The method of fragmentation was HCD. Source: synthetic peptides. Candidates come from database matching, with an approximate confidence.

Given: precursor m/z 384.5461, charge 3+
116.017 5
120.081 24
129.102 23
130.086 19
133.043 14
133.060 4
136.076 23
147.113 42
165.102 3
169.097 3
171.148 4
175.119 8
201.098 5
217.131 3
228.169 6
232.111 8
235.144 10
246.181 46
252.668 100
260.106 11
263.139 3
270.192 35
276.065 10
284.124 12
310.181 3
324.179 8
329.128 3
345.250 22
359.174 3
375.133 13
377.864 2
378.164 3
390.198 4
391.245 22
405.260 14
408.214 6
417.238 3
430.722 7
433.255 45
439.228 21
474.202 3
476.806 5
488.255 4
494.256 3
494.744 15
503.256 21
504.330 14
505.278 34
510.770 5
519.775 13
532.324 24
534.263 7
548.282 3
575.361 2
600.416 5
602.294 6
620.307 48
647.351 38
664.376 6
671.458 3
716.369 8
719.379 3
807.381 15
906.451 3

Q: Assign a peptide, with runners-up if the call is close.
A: LRYVDC[Carbamidomethyl]VVK (confident)

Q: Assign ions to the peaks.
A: 147.113 [y1] | 246.181 [y2] | 345.250 [y3] | 505.278 [y4] | 620.307 [y5] | 719.379 [y6] | 519.775 [y8^2] | 270.192 [b2] | 433.255 [b3] | 217.131 [b3^2] | 532.324 [b4] | 647.351 [b5] | 324.179 [b5^2] | 807.381 [b6] | 906.451 [b7] | 129.102 [y1-18] | 130.086 [y1-17] | 228.169 [y2-18] | 488.255 [y4-17] | 602.294 [y5-18] | 510.770 [y8-18^2] | 494.256 [b8-18^2] | 494.744 [b8-17^2] | 405.260 [a3] | 504.330 [a4] | 232.111 [internal C[Carbamidomethyl]V-28] | 235.144 [internal YV-28] | 260.106 [internal C[Carbamidomethyl]V] | 263.139 [internal YV] | 276.065 [internal DC[Carbamidomethyl]] | 359.174 [internal C[Carbamidomethyl]VV] | 375.133 [internal VDC[Carbamidomethyl]] | 378.164 [internal YVD] | 474.202 [internal VDC[Carbamidomethyl]V] | 534.263 [internal RYVD] | 133.043 [C(cam) immonium] | 136.076 [Y immonium]

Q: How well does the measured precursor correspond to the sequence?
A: theoretical_mz=384.5462; error=-0.3 ppm.